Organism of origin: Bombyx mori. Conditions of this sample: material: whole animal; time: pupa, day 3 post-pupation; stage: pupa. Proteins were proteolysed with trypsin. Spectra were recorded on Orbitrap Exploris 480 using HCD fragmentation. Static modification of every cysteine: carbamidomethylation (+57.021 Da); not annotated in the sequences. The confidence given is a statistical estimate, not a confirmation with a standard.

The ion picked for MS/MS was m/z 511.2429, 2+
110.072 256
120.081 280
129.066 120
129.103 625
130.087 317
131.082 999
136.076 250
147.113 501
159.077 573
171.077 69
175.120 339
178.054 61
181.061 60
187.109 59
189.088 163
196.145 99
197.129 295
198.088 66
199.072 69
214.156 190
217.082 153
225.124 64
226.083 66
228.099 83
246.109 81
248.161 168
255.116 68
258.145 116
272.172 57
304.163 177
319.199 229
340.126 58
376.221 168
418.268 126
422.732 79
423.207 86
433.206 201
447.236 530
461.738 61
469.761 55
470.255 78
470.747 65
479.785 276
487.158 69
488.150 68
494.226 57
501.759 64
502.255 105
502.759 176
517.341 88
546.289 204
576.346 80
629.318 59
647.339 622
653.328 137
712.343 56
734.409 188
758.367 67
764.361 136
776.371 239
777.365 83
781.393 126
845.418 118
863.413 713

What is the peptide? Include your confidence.
SASETIEER (prob. 0.99)

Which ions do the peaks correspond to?
131.082 [a2] | 159.077 [b2] | 175.120 [y1] | 228.099 [b3-H2O] | 246.109 [b3] | 304.163 [y2] | 423.207 [y7-H2O 2+] | 433.206 [y3] | 546.289 [y4] | 647.339 [y5] | 758.367 [y6-H2O] | 863.413 [y7]

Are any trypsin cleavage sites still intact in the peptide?
No.

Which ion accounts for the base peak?
The ion at m/z 131.082 is a2, corresponding to the first 2 residues (SA), charge 1+, minus CO.